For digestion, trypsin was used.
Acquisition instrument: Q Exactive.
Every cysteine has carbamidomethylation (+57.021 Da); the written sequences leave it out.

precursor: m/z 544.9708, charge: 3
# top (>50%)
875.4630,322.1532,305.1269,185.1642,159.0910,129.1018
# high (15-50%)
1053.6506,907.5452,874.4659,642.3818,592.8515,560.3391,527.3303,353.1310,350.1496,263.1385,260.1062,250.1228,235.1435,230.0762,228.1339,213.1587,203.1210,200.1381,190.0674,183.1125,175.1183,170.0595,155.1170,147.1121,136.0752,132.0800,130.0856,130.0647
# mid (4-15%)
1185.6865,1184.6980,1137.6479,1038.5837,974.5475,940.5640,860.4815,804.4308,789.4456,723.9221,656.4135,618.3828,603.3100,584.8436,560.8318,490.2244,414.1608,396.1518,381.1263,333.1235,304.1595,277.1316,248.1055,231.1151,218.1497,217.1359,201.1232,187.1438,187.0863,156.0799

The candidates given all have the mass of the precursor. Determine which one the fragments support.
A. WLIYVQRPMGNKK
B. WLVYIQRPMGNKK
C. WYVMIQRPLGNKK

Answer: C

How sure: near certain
Matched peaks: imm W 159.0910, y1-18 129.1018, a2 322.1532, imm Y 136.0752, y11^2+ 642.3818, y1 147.1121, y1-17 130.0856, y10^2+ 592.8515, y9 1053.6506, b2 350.1496, y9^2+ 527.3303, y12^2+ 723.9221, y8 940.5640, y10 1184.6980, y6 656.4135